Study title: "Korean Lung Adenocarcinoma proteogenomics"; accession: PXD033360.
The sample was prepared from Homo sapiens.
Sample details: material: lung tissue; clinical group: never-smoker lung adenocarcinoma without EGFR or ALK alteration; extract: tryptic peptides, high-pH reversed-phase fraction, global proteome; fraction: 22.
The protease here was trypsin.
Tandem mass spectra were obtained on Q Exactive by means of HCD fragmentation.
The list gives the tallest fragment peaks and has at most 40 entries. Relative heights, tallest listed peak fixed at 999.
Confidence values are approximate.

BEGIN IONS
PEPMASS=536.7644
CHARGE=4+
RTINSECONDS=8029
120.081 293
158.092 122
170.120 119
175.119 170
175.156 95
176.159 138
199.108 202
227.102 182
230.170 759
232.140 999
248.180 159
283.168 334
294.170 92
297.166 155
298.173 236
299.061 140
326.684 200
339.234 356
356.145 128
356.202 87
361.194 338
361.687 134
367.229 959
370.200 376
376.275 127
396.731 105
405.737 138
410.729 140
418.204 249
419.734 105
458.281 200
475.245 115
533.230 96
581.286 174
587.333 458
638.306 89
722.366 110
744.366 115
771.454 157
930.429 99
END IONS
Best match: (tmt)-HPEEFNPDRFLDADGR (99%)
Mods: a TMT 6/10/11-plex tag on the N-terminus | Calculated monoisotopic mass: 2143.0286 Da | Matched intensity: 58% | Bonds covered: 10 of 15 | Protein: Cytochrome P450 2S1 (CYP2S1, Q96SQ9) | Position in protein: 408-423 | Species: Homo sapiens | Measured neutral mass: 2143.028 Da
Interpreted peaks: 175.12 y(1), 232.14 y(2), 418.20 y(4), 533.23 y(5), 475.25 y(8)++, 581.29 y(10)++, 638.31 y(11)++, 367.23 b(1), 297.17 b(3)++, 722.37 b(4), 361.69 b(4)++, 158.09 y(1)-NH3, 339.23 a(1), 199.11 int. PE-CO, 227.10 int. PE, 356.15 int. PEE, 744.37 int. PDRFLD, 120.08 Imm-F, 230.17 cleaved tag